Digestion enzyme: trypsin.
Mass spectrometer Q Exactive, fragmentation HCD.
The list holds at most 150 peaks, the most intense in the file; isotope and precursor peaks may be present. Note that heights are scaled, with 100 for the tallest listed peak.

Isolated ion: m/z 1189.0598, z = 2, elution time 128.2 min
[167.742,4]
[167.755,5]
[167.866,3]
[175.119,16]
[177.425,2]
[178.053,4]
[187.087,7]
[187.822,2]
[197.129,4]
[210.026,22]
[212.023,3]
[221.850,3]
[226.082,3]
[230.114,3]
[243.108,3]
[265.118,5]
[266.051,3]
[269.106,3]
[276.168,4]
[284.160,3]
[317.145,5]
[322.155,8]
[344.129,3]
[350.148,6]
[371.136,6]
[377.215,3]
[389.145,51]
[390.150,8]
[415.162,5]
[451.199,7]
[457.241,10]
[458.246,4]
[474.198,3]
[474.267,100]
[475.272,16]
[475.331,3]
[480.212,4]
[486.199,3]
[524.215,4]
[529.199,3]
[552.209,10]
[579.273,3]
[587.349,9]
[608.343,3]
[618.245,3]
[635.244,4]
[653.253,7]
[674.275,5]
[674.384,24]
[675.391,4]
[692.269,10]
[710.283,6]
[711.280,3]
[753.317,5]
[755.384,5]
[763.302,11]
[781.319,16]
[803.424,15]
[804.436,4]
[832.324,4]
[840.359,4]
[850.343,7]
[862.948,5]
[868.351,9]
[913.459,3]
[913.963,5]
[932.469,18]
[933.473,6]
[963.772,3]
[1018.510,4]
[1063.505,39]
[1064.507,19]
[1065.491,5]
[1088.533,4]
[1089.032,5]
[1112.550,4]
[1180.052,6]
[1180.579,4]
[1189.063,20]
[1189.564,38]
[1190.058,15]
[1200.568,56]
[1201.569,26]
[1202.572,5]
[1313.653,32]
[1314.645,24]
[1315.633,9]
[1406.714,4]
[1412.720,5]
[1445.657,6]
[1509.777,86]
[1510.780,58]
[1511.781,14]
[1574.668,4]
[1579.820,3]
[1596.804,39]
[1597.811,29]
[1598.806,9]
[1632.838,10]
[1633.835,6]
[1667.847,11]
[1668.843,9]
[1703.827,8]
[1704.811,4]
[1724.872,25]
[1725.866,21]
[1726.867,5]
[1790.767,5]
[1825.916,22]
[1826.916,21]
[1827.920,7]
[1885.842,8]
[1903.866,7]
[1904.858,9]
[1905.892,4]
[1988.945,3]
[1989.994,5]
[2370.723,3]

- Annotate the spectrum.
  175.119,y1 +R
276.168,y2 +T
377.215,y3 +T
474.267,y4 +P
587.349,y5 +I
674.384,y6 +S
803.424,y7 +E
932.469,y8 +E
1063.505,y9 +M
1200.568,y10 +H
1313.653,y11 +L
1412.720,y12 +V
1509.777,y13 +P
755.384,y13^2+
1596.804,y14 +S
1667.847,y15 +A
1724.872,y16 +G
862.948,y16^2+
1825.916,y17 +T
913.459,y17^2+
389.145,b3 +SDW
552.209,b4 +Y
653.253,b5 +T
710.283,b6 +G
781.319,b7 +A
868.351,b8 +S
1445.657,b13
1790.767,b16 +EES
1903.866,b17 +I
457.241,y4-NH3
371.136,b3-H2O
635.244,b5-H2O
692.269,b6-H2O
763.302,b7-H2O
850.343,b8-H2O
1885.842,b17-H2O
524.215,a4
753.317,a7
840.359,a8
1180.052,precursor-H2O^2+
1189.063,precursor^2+
197.129,int(PV)
230.114,int(TGA)
265.118,int(YT)
269.106,int(HM)
284.160,int(SPV)
317.145,int(TGAS)
322.155,int(WY-CO)
350.148,int(WY)
451.199,int(WYT)
390.150,b3 isotope
458.246,y4-NH3 isotope
475.272,y4 isotope
675.391,y6 isotope
711.280,b6 isotope
913.963,y17^2+ isotope
933.473,y8 isotope
1064.507,y9 isotope
1189.564,precursor^2+ isotope
1190.058,precursor^2+ 2nd isotope
1201.569,y10 isotope
1202.572,y10 2nd isotope
1314.645,y11 isotope
1510.780,y13 isotope
1511.781,y13 2nd isotope
1597.811,y14 isotope
1598.806,y14 2nd isotope
1668.843,y15 isotope
1725.866,y16 isotope
1726.867,y16 2nd isotope
1826.916,y17 isotope
1827.920,y17 2nd isotope
1904.858,b17 isotope

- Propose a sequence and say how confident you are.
  SDWYTGASPVLHMEESIPTTR
Certainty: 0.99
Lower-ranked matches: none

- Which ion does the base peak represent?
  The peak at m/z 474.267 is y4: the last 4 residues (PTTR), charge 1+.

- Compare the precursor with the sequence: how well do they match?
  We calculate m/z 1189.0601, so the error is -0.2 ppm.